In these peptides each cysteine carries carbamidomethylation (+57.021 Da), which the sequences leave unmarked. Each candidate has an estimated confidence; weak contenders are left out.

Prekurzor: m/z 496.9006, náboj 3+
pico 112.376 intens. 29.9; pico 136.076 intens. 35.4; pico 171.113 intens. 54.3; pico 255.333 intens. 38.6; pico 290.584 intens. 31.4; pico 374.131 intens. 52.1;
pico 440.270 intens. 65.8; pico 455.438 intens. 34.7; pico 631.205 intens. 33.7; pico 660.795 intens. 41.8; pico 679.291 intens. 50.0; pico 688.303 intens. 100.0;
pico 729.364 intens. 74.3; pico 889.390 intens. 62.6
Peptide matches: {"LGSNDICSSDHRK": 0.90}
Modified residues: only the fixed ones; Intensity explained: 65%; Bonds covered: 5 of 12; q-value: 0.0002; Neutral mass: 1487.680 Da
Fragment ions:
b2+	171.11
internal GSND	374.13
y3+	440.27
y12-H2O++	679.29
y12++	688.30
y6+	729.36
y7+	889.39

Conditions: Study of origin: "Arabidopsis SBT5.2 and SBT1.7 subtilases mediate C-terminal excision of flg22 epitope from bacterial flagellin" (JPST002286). Sample details: organism: Arabidopsis thaliana; strain: Columbia; material: native 2D gel piece of submerged culture medium; genotype: wild type; medium: B5 liquid medium with 1% sucrose; extract: in-gel Lys-C/trypsin digest. For digestion, trypsin was used. Data were collected with HCD fragmentation on Q Exactive.